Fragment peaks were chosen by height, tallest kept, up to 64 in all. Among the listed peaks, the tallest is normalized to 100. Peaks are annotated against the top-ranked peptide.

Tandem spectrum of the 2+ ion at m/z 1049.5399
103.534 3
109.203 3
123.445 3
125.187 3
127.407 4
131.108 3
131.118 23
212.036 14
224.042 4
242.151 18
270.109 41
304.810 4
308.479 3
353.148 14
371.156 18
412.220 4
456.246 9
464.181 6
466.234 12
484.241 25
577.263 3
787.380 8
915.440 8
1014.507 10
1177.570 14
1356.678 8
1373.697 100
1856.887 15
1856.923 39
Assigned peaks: y6 (787.380) | y7 +Q (915.440) | y8 +V (1014.507) | y9 +Y (1177.570) | y11 +PV (1373.697) | y16 (1856.923) | b2 +LQ (242.151) | int(PGD) (270.109) | int(PGDT) (371.156) | int(PGDTL) (484.241)
Putative IDs:
1. LQPGDTLPVYVQHNQNFK (0.90)
PTMs: none | Formula: C95H144N26O28 | Backbone bonds with an ion: 6 of 17 | Protein: Sulfite reductase [NADPH] flavoprotein alpha-component (cysJ, O32214) | Species: Bacillus subtilis

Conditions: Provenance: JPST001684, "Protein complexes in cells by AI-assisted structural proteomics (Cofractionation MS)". The sample was taken from Bacillus subtilis subsp. subtilis str. 168. Experimental condition: strain: 168. Digestion protease: trypsin. The data come from Q Exactive.